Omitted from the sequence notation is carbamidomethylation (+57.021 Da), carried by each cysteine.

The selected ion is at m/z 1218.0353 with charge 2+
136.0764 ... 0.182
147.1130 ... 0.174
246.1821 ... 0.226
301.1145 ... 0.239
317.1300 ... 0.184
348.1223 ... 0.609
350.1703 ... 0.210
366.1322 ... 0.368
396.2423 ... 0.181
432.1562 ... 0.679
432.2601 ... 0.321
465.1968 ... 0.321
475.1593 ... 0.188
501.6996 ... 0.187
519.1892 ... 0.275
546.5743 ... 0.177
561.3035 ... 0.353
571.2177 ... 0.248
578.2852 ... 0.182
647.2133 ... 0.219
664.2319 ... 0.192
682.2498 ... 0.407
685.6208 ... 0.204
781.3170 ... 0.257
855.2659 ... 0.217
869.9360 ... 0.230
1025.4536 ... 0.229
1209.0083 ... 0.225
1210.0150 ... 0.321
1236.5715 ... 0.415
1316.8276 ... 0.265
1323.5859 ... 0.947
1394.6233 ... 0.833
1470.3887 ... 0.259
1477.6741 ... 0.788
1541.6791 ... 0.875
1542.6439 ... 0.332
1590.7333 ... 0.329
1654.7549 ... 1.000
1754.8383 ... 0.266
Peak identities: 147.1130 -> y1 | 246.1821 -> y2 | 432.2601 -> y3 | 561.3035 -> y4 | 1236.5715 -> y10 | 1323.5859 -> y11 | 1394.6233 -> y12 | 1541.6791 -> y13 | 1654.7549 -> y14 | 317.1300 -> b3 | 432.1562 -> b4 | 519.1892 -> b5 | 682.2498 -> b6 | 781.3170 -> b7 | 1477.6741 -> y13-CH4SO | 664.2319 -> b6-H2O | 1209.0083 -> precursor-H2O++ | 301.1145 -> int GQD | 348.1223 -> int DSY-H2O | 350.1703 -> int SYV | 366.1322 -> int DSY | 465.1968 -> int DSYV | 136.0764 -> imm(Y)
Peptide: MGQDSYVLM[+15.9949]ASSQAEMEEWVK, 0.99
Modifications: oxidation on M9
Precursor mass error: +2.9 ppm
Share of listed intensity explained: 71%

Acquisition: The sample was sourced from Homo sapiens. Protease for the digest: trypsin. The fragmentation method was HCD.